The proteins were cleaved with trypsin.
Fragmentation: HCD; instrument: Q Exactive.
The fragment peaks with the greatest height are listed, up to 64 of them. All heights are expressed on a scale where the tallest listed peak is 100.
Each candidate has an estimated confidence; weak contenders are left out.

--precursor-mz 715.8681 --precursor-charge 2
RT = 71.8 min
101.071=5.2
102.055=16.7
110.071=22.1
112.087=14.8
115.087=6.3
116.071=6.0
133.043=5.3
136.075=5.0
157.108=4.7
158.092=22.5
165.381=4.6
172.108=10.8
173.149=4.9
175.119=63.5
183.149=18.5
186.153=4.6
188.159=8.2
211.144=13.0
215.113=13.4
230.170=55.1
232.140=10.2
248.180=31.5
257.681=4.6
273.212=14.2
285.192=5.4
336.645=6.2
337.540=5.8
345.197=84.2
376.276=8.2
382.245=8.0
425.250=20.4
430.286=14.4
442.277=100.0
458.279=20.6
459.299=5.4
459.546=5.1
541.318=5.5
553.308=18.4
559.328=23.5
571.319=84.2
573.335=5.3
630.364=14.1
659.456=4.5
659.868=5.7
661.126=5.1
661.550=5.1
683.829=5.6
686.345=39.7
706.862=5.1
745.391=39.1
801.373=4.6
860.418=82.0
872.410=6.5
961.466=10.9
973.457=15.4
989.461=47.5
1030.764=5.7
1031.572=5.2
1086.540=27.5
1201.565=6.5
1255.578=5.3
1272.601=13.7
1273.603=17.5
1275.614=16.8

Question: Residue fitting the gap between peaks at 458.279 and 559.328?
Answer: Observed 101.049, residue mass 101.048, matched to threonine (T).

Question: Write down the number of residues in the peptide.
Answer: The peptide has 11 residues.

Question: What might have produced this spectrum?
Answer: (+229.16)-DITADDEPLGR
Estimated probability: 99%

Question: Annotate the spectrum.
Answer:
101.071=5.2 [unknown]
102.055=16.7 [immonium E]
110.071=22.1 [unknown]
112.087=14.8 [immonium R-NH3]
115.087=6.3 [unknown]
116.071=6.0 [unknown]
133.043=5.3 [unknown]
136.075=5.0 [unknown]
157.108=4.7 [y1-H2O]
158.092=22.5 [y1-NH3]
165.381=4.6 [unknown]
172.108=10.8 [unknown]
173.149=4.9 [unknown]
175.119=63.5 [y1]
183.149=18.5 [int(PL-CO)]
186.153=4.6 [unknown]
188.159=8.2 [unknown]
211.144=13.0 [int(PL)]
215.113=13.4 [y2-NH3]
230.170=55.1 [tag ion]
232.140=10.2 [y2]
248.180=31.5 [unknown]
257.681=4.6 [unknown]
273.212=14.2 [unknown]
285.192=5.4 [unknown]
336.645=6.2 [unknown]
337.540=5.8 [unknown]
345.197=84.2 [b1]
376.276=8.2 [unknown]
382.245=8.0 [unknown]
425.250=20.4 [y4-NH3]
430.286=14.4 [a2]
442.277=100.0 [y4]
458.279=20.6 [b2]
459.299=5.4 [unknown]
459.546=5.1 [unknown]
541.318=5.5 [b3-H2O]
553.308=18.4 [y5-H2O]
559.328=23.5 [b3]
571.319=84.2 [y5]
573.335=5.3 [unknown]
630.364=14.1 [b4]
659.456=4.5 [unknown]
659.868=5.7 [unknown]
661.126=5.1 [unknown]
661.550=5.1 [unknown]
683.829=5.6 [unknown]
686.345=39.7 [y6]
706.862=5.1 [precursor-H2O++]
745.391=39.1 [b5]
801.373=4.6 [y7]
860.418=82.0 [b6]
872.410=6.5 [y8]
961.466=10.9 [a7]
973.457=15.4 [y9]
989.461=47.5 [b7]
1030.764=5.7 [unknown]
1031.572=5.2 [unknown]
1086.540=27.5 [y10]
1201.565=6.5 [unknown]
1255.578=5.3 [unknown]
1272.601=13.7 [unknown]
1273.603=17.5 [unknown]
1275.614=16.8 [unknown]

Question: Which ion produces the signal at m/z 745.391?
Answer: m/z 745.391 is identified as b5, representing the first 5 residues (DITAD), charge 1+.